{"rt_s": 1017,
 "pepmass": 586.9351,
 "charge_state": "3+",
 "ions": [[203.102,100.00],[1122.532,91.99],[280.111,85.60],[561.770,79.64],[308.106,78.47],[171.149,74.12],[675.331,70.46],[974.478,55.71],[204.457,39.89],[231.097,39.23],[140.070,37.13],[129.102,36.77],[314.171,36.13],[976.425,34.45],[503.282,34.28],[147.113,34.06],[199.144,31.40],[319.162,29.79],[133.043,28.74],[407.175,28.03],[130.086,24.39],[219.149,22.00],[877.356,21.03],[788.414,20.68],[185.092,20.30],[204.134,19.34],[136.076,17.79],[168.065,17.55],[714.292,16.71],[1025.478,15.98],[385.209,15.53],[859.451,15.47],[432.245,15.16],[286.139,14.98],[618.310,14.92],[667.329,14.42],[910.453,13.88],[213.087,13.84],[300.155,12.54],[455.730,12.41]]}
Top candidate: TEC[+57.0215]FVPDDKEEYVK, probable
Elemental formula: C77H115N17O28S
Calculated mass: 1757.7818 Da
Cleavages seen: 6 of 13
Source protein: Myosin-6 (Myh6, Q02566)
Residues: 35-48
Observed mass: 1757.783 Da
Order not fixed by the main ion series: T1-E2, C3-V5, D8-K9, E10-V13
Fragment ions: {"129.102": "y1-H2O", "130.086": "y1-NH3", "133.043": "immonium C(cam)", "136.076": "immonium Y", "147.113": "y1", "203.102": "a2", "213.087": "b2-H2O", "231.097": "b2", "407.175": "internal-C[+57.0215]FV", "455.730": "y7++", "561.770": "y9++", "667.329": "y5", "714.292": "internal-PDDKEE", "910.453": "y7", "1025.478": "y8", "1122.532": "y9"}
Probable second peptide in the scan: VVDALGNAIDGK, 2+, precursor 586.32. Ions: b2 199.144, y2 204.134, b3 314.171, y3 319.162, b4 385.209, y4 432.245, y5 503.282

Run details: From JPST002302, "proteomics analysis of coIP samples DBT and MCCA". The sample was taken from Mus musculus. Sample conditions: treatment: IgG control pull-down. The enzyme used for digestion was trypsin. Run on Q Exactive, fragmented with HCD.